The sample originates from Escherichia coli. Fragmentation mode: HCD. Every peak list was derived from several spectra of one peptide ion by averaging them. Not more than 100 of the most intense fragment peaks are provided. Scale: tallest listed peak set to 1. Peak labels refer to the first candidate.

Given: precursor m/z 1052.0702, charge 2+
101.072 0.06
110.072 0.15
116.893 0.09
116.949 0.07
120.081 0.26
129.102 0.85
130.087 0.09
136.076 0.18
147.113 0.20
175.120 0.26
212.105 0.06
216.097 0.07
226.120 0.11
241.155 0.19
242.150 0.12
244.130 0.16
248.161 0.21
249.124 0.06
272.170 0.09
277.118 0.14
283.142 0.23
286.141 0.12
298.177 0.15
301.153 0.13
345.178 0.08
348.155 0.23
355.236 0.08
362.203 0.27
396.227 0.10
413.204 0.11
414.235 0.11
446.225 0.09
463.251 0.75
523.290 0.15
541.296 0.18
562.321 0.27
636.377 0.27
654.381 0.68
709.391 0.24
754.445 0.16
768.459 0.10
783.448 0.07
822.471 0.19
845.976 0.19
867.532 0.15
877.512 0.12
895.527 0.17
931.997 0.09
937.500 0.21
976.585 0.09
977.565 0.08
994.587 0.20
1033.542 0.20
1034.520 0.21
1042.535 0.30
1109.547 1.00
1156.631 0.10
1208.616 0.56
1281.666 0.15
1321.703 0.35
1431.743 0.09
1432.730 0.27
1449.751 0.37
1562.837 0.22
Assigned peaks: y1 +K at 147.113, y2 +T at 248.161, y3 +N at 362.203, y4 +T at 463.251, y5 +V at 562.321, y6 +F at 709.391, y7 +L at 822.471, y8 +D at 937.500, y10 +GD at 1109.547, y11 +V at 1208.616, y12 +L at 1321.703, y13 +Q at 1449.751, y14 +I at 1562.837, y15(2+) +K at 845.976, y17(2+) +GD at 931.997, b2 +[+27.9949]-VL at 241.155, b3 +G at 298.177, b4 +D at 413.204, b5 +K at 541.296, b6 +I at 654.381, b8 +QL at 895.527, b9 +V at 994.587, b12 +GDD at 1281.666, y1-H2O at 129.102, y1-NH3 at 130.087, y3-NH3 at 345.178, y4-NH3 at 446.225, y9-H2O at 1034.520, y13-H2O at 1431.743, y13-NH3 at 1432.730, b5-H2O at 523.290, b6-H2O at 636.377, b8-H2O at 877.512, b9-H2O at 976.585, b9-NH3 at 977.565, a8 at 867.532, internal-TN at 216.097, internal-IQ at 242.150, internal-DK at 244.130, internal-LGD at 286.141, internal-GDK at 301.153, internal-IQL at 355.236, internal-LGDK at 414.235, Q immonium at 101.072, F immonium at 120.081
Peptide candidates:
  [+27.9949]-VLGDKIQLVGDDLFVTNTK | 99%
Modifications: formylation on the N-terminus; Chemical formula: C94H155N23O31; Calculated mass: 2102.1259 Da; Bond coverage: 16 of 18; Order not fixed by the main ion series: V1-L2, G10-D11